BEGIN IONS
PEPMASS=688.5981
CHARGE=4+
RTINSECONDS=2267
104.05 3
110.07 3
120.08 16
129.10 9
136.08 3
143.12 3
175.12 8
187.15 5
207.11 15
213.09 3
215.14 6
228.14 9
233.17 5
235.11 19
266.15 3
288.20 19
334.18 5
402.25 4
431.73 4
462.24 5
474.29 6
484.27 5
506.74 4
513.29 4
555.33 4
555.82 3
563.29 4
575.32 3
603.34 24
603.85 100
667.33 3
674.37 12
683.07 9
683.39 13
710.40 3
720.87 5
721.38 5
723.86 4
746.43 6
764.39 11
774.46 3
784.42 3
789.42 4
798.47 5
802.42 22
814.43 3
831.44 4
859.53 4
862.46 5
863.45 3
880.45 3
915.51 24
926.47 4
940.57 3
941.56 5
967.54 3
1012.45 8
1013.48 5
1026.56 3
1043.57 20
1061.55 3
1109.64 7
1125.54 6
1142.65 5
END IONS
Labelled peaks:
* 175.12 = y1 +R
* 288.20 = y2 +L
* 746.43 = y6
* 859.53 = y7 +L
* 555.82 = y9(2+) +NH
* 720.87 = y13(2+)
* 764.39 = y14(2+) +S
* 1012.45 = b8
* 506.74 = b8(2+)
* 1125.54 = b9 +L
* 563.29 = b9(2+)
* 926.47 = y17-NH3(2+)
* 1061.55 = b9-CH4SO
* 233.17 = a2
* 104.05 = Imm-M
* 110.07 = Imm-H
* 120.08 = Imm-F
* 721.38 = y13(2+)+i
ID: FLM(ox)DRGFELVSGGTDNHLMLVDLR [0.90]
Mods: oxidation on M3 | Calculated mass: 2750.3520 Da | Mass error: +4.1 ppm | Bond coverage: 9 of 23 | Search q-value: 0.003
Likely co-fragmented peptide: SFVQLQAEWIR [z=2] - b2 235.11, y3 474.29, b5 575.32, y5 674.37, y6 802.42, y7 915.51, y8 1043.57

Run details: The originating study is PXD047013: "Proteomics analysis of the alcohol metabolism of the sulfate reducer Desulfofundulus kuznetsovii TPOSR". The sample material stems from Desulfofundulus sp. TPOSR. Experimental condition: strain: TPOSR (DSM 110707); genome: GCF_011393055.1; material: cells; treatment: lactate (20 mM) as electron donor; time: mid-exponential phase. Proteins were proteolysed with trypsin. The instrument was Orbitrap Exploris 480, and the fragmentation method was HCD.